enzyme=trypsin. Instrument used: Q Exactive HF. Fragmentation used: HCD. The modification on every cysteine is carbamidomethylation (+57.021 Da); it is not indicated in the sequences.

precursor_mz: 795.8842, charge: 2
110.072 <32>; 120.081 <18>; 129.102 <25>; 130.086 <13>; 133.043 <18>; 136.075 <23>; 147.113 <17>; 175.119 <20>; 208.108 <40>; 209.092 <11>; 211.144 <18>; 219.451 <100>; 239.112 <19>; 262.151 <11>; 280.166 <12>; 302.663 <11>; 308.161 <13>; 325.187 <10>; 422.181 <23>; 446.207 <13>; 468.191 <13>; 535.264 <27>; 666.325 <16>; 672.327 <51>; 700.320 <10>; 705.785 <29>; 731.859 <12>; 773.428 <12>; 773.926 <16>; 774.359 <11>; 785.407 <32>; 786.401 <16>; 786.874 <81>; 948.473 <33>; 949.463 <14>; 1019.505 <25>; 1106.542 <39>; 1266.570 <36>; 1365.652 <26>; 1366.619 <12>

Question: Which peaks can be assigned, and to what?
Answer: 175.12 -> y1 +R | 262.15 -> y2 +S | 422.18 -> y3 +C | 535.26 -> y4 +L | 672.33 -> y5 +H | 785.41 -> y6 +L | 948.47 -> y7 +Y | 1019.51 -> y8 +A | 1106.54 -> y9 +S | 1266.57 -> y10 +C | 325.19 -> b3 +QPV | 208.11 -> b2-H2O | 209.09 -> b2-NH3 | 308.16 -> b3-NH3 | 468.19 -> b4-NH3 | 786.87 -> p-H2O++ | 110.07 -> imm H | 133.04 -> imm C(cam) | 136.08 -> imm Y

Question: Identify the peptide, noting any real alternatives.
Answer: QPVCSAYLHLCSR, probability 99%